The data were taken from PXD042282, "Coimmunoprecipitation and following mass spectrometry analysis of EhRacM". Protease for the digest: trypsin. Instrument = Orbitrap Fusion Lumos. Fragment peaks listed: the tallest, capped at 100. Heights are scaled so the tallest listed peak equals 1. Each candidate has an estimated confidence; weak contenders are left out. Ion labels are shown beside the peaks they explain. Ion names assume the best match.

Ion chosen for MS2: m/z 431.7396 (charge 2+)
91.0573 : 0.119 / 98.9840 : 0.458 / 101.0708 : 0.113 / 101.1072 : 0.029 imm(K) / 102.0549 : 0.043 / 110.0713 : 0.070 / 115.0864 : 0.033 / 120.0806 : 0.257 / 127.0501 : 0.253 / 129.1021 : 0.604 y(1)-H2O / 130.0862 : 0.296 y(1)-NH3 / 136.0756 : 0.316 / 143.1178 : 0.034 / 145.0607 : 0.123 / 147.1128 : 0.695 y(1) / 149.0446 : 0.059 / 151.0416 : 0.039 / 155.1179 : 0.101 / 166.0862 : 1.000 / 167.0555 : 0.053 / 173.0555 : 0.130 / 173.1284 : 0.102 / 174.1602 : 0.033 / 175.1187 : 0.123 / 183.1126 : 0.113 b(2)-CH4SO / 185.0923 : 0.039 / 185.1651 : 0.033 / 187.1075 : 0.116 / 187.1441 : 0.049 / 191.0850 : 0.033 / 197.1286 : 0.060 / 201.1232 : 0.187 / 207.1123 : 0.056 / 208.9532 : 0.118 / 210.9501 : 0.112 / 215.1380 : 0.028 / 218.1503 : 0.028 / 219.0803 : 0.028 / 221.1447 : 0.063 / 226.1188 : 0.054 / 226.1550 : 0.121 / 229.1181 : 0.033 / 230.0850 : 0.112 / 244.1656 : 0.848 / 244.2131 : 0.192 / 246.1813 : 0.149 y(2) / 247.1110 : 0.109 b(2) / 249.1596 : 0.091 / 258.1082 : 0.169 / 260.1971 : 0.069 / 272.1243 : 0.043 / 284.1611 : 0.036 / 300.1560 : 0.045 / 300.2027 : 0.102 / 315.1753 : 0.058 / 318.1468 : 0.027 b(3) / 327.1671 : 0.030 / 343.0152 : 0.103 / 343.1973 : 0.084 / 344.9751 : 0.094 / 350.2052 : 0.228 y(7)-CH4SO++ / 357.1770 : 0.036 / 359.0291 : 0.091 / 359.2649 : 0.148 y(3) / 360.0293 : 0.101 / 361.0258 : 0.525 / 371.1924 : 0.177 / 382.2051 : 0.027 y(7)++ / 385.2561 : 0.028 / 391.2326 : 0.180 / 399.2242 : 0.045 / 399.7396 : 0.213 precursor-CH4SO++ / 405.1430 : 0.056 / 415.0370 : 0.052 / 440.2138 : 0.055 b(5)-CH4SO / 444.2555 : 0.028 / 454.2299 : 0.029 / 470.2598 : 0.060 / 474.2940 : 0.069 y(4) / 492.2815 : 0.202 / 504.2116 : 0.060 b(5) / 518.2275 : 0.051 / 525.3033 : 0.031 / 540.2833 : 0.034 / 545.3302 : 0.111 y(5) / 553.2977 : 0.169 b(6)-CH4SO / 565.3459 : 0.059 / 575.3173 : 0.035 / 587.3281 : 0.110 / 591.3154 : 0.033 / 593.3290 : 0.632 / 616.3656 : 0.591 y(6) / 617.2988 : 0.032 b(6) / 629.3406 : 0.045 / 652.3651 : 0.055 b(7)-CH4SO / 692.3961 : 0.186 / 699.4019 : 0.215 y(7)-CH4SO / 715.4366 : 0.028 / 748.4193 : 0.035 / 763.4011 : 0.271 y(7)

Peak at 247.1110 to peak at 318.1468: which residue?
The difference is 71.0358, which corresponds to alanine (A), residue mass 71.0371.

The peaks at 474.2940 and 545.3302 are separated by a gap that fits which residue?
A residue mass of 71.0371, that of alanine (A), matches the observed gap of 71.0362.

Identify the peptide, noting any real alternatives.
  VM[+15.9949]AADLVK (prob. 99%)
Further peaks fit a co-eluting peptide: GDVTTFPK (2+), giving b(2) 173.0555, y(2) 244.1656, b(3) 272.1243, y(3) 391.2326, y(4) 492.2815, y(5) 593.3290, y(6) 692.3961